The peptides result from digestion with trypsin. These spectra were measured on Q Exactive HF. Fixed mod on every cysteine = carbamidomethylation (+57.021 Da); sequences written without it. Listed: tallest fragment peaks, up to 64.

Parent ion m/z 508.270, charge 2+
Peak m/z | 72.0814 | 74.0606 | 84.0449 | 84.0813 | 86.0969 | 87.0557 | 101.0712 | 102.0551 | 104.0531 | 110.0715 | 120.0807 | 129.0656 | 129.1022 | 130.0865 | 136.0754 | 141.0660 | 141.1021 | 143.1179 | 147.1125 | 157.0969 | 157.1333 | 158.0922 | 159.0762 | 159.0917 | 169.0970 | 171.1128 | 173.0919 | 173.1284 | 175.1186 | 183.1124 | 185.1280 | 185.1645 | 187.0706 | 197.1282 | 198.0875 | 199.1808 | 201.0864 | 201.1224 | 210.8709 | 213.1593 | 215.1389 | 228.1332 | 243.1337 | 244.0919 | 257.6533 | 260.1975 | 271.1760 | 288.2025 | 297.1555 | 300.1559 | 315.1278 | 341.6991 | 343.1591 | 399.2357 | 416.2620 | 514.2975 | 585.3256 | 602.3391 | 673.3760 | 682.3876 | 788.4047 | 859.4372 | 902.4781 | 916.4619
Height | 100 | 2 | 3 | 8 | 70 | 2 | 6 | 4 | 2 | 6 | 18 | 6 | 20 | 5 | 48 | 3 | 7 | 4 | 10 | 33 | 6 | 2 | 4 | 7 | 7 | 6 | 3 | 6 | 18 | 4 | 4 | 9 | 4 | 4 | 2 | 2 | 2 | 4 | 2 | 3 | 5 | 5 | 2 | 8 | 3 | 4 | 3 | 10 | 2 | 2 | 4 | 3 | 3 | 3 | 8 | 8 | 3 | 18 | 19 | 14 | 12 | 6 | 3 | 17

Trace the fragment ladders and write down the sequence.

With m/z 508.270 and charge 2+, the precursor has a neutral mass of 1014.525 Da.

y series, C-terminal residue first, counted from water plus a proton (19.018):
y1 175.1186: +156.1008 = R
y2 288.2025: +113.0839 = L/I
y3 416.2620: +128.0595 = Q
y4 602.3391: +186.0771 = W
y5 673.3760: +71.0369 = A
y6 788.4047: +115.0287 = D
y7 859.4372: +71.0325 = A
y8 916.4619: +57.0247 = G
Between the last y ion and the whole peptide (MH+): 99.07 = V

The b ions, taken from the N-terminus, build up from a proton (1.007):
b(n) 157.0969: +156.0896 = possibly R, or G + V
b(n) 228.1332: +71.0363 = A
b(n) 343.1591: +115.0259 = D

The spectrum matches VGADAWQLR, whose calculated mass is 1014.525 Da. Caveat: nothing in these steps tells L from I.

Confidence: 0.99
Peak identities: imm(V) = 72.0814, imm(Q-NH3) = 84.0449, imm(L/I) = 86.0969, imm(Q) = 101.0712, int GA = 129.0656, a2 = 129.1022, b2 = 157.0969, y1-NH3 = 158.0922, int AD-CO = 159.0762, imm(W) = 159.0917, y1 = 175.1186, int AD = 187.0706, b3 = 228.1332, int GAD = 244.0919, y2-NH3 = 271.1760, y2 = 288.2025, int GADA = 315.1278, b4 = 343.1591, y3-NH3 = 399.2357, y3 = 416.2620, y4 = 602.3391, y5 = 673.3760, y6 = 788.4047, y7 = 859.4372, y8 = 916.4619